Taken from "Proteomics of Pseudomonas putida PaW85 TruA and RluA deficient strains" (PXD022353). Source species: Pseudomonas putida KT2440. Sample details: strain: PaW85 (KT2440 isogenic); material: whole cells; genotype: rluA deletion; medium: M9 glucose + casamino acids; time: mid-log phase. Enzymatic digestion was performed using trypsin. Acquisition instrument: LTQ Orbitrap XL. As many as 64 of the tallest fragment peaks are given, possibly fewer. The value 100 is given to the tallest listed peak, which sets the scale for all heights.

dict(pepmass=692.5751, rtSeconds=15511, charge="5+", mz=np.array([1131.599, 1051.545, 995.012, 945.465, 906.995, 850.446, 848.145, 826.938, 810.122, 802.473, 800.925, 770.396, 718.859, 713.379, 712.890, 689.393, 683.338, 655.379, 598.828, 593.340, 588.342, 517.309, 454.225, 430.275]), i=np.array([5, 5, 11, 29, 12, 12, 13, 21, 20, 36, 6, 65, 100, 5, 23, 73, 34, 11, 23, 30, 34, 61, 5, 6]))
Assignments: 517.309 [y5]; 588.342 [y6]; 689.393 [y7]; 802.473 [y8]; 1131.599 [y11]; 906.995 [y18++]; 683.338 [b14++]; 718.859 [b15++]; 945.465 [b20++]; 995.012 [b21++]; 1051.545 [b22++]; 850.446 [b18-H2O++]; 454.225 [PLAGD internal]
Candidate peptides:
* KEAKDHGEGGSLVGAPLAGDVLIIDDVITAGTAIR: highly likely
Modified residues: none
Chemical formula: C150H252N42O51
Monoisotopic mass: 3457.8417 Da
Error: -0.7 ppm
Protein: Orotate phosphoribosyltransferase (pyrE, Q88C92)
Protein's organism: Pseudomonas putida
Residues the ladder does not order: K1-G14, P16-L17, A18-D20, D25-V27, G31-R35